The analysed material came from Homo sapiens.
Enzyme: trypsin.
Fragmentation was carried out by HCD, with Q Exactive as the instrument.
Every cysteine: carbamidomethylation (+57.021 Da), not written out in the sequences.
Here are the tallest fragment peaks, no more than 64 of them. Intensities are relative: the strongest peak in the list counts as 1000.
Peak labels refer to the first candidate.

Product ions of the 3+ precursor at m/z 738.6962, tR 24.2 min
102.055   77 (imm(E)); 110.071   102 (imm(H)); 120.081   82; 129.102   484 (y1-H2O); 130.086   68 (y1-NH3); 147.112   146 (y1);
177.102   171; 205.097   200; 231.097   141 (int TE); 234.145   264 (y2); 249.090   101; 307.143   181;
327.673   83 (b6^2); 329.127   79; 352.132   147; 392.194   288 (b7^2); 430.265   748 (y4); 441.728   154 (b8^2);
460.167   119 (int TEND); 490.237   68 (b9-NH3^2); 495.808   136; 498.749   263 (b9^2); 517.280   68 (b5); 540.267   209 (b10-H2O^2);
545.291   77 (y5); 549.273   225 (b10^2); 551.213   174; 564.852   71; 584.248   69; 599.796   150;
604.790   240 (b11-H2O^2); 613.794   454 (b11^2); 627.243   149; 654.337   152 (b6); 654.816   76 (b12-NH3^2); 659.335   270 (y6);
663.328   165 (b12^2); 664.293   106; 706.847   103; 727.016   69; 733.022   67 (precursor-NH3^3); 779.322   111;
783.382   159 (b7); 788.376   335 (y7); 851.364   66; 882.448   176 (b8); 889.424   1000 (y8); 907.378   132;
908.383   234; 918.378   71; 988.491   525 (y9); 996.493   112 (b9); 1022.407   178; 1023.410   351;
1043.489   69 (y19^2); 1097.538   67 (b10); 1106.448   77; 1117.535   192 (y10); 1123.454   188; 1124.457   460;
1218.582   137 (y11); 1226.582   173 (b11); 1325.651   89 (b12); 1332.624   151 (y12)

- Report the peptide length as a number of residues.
  20 residues.

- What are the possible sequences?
  KAVSMHEVNTEVTENDPVSK
Confidence: confident
Other possibilities: none found

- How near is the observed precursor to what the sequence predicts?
  A theoretical m/z of 738.6951 puts the error at +1.5 ppm.

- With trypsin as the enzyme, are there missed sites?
  Count: 1. Location: after K1.

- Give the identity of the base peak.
  At m/z 889.424 the ion is y8, which denotes the last 8 residues (TENDPVSK), charge 1+.